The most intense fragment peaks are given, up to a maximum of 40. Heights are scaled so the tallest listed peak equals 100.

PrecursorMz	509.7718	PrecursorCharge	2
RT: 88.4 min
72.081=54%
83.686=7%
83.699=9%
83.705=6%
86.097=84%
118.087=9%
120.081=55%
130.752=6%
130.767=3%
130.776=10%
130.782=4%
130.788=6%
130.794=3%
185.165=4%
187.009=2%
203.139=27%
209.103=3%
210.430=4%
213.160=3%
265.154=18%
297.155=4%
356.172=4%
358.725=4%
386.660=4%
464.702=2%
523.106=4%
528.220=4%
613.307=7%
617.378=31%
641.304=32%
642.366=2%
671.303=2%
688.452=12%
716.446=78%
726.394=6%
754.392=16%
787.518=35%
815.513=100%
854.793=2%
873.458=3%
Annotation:
- y1 +V, 118.087
- y2 +F, 265.154
- b2 +AH, 209.103
- b3 +F, 356.172
- b5 +DG, 528.220
- b6 +L, 641.304
- b7 +I, 754.392
- a6, 613.307
- a7, 726.394
- Imm-V, 72.081
- Imm-L/I, 86.097
- Imm-F, 120.081
Leading candidate: AHFDGLIFV (99%)
Modified residues: none
Chemical formula: C50H71N11O12
Calculated monoisotopic mass: 1017.5284 Da
Bonds covered: 6 of 8
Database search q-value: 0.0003
Order taken from the database: A1-H2, D4-G5

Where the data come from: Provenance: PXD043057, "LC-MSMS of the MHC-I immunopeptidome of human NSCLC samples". Sample from Homo sapiens. The sample: material: lung tumor tissue; clinical group: non-small cell lung carcinoma; extract: MHC class I immunoprecipitation (W6/32), eluted peptides. The peptides went into the measurement without being digested by a protease. The spectra were recorded on orbitrap.